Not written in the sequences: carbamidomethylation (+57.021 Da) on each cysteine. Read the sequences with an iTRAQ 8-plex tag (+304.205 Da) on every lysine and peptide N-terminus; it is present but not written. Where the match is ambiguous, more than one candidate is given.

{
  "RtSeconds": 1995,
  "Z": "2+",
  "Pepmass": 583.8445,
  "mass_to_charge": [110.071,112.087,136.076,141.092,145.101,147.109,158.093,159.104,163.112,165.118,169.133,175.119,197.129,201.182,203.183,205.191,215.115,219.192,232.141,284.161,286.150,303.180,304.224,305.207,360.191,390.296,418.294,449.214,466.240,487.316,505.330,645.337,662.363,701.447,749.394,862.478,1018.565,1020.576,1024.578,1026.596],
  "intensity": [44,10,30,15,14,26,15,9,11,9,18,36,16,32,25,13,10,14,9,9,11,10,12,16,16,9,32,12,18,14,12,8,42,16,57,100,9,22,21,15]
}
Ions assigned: 112.087: imm(R-NH3), 136.076: imm(Y), 158.093: y1-NH3, 169.133: int(PV-CO), 175.119: y1, 197.129: int(PV), 215.115: y2-NH3, 232.141: y2, 284.161: int(SPV), 286.150: y3-NH3, 303.180: y3, 360.191: int(PVY), 390.296: a1, 418.294: b1, 449.214: y4-NH3, 466.240: y4, 487.316: b2-H2O, 505.330: b2, 645.337: y6-NH3, 662.363: y6, 701.447: b4, 749.394: y7
Interpretation: LSPVYAGR, probability 99%
Elemental formula: C46[13C]7H87N14[15N]O14
Explained intensity: 50%
Measured neutral mass: 1165.674 Da
Stretches of unproven order: P3-V4

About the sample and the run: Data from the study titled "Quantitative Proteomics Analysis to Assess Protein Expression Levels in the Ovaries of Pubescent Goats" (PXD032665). The sample was taken from Capra hircus. Recorded for this sample: strain: Anhui white goat; material: ovary; itraq mix: prepubertal and pubertal ovaries. Digestion: trypsin. Instrument used: Q Exactive HF.